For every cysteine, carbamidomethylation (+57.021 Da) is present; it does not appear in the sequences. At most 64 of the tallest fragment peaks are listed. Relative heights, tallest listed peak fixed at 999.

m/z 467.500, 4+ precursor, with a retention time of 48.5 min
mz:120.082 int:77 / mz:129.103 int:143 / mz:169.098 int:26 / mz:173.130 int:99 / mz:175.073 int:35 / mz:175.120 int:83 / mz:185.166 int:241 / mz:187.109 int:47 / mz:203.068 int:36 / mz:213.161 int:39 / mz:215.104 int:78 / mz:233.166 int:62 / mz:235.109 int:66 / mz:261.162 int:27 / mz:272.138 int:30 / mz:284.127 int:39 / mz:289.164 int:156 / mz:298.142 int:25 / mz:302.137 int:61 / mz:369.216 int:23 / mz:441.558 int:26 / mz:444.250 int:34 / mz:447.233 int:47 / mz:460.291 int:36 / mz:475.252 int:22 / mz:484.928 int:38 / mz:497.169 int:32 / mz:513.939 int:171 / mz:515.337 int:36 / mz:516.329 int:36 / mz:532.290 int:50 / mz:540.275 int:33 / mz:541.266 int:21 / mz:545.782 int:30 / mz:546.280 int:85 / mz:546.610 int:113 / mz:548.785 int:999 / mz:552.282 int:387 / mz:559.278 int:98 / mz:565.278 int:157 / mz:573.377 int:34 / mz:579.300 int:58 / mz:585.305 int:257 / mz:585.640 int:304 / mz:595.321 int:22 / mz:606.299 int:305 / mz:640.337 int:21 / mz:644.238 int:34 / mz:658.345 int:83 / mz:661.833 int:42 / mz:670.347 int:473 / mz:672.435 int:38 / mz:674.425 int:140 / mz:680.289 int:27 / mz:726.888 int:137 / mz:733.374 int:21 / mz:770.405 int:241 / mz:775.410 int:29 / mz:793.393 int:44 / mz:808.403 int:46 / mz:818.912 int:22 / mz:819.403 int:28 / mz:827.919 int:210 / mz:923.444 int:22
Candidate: LVDSIKDFRLDFENR 99%
Intensity explained: 76%; From protein: Cytoplasmic dynein 2 heavy chain 1 (DYNC2H1, Q8NCM8); Organism: Homo sapiens; Precursor neutral mass: 1865.971 Da
Peak annotations:
mz:120.082 int:77 [imm. F] / mz:129.103 int:143 [?] / mz:169.098 int:26 [?] / mz:173.130 int:99 [?] / mz:175.073 int:35 [internal DS-CO] / mz:175.120 int:83 [y1] / mz:185.166 int:241 [a2] / mz:187.109 int:47 [internal VD-CO] / mz:203.068 int:36 [internal DS] / mz:213.161 int:39 [b2] / mz:215.104 int:78 [internal VD] / mz:233.166 int:62 [?] / mz:235.109 int:66 [?] / mz:261.162 int:27 [?] / mz:272.138 int:30 [y2-NH3] / mz:284.127 int:39 [internal VDS-H2O] / mz:289.164 int:156 [y2] / mz:298.142 int:25 [?] / mz:302.137 int:61 [internal VDS] / mz:369.216 int:23 [?] / mz:441.558 int:26 [?] / mz:444.250 int:34 [internal DSIK] / mz:447.233 int:47 [y10^3] / mz:460.291 int:36 [?] / mz:475.252 int:22 [y7^2] / mz:484.928 int:38 [y11^3] / mz:497.169 int:32 [?] / mz:513.939 int:171 [y12^3] / mz:515.337 int:36 [?] / mz:516.329 int:36 [?] / mz:532.290 int:50 [internal DFRL] / mz:540.275 int:33 [y8-NH3^2] / mz:541.266 int:21 [?] / mz:545.782 int:30 [?] / mz:546.280 int:85 [?] / mz:546.610 int:113 [?] / mz:548.785 int:999 [y8^2] / mz:552.282 int:387 [y13^3] / mz:559.278 int:98 [?] / mz:565.278 int:157 [y4] / mz:573.377 int:34 [?] / mz:579.300 int:58 [?] / mz:585.305 int:257 [y14^3] / mz:585.640 int:304 [y14^3 iso1] / mz:595.321 int:22 [?] / mz:606.299 int:305 [y9^2] / mz:640.337 int:21 [?] / mz:644.238 int:34 [?] / mz:658.345 int:83 [?] / mz:661.833 int:42 [y10-NH3^2] / mz:670.347 int:473 [y10^2] / mz:672.435 int:38 [?] / mz:674.425 int:140 [?] / mz:680.289 int:27 [?] / mz:726.888 int:137 [y11^2] / mz:733.374 int:21 [?] / mz:770.405 int:241 [y12^2] / mz:775.410 int:29 [?] / mz:793.393 int:44 [y6] / mz:808.403 int:46 [?] / mz:818.912 int:22 [y13-H2O^2] / mz:819.403 int:28 [y13-NH3^2] / mz:827.919 int:210 [y13^2] / mz:923.444 int:22 [?]

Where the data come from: The sample is from Homo sapiens. The peptides result from digestion with trypsin. Fragmentation | HCD.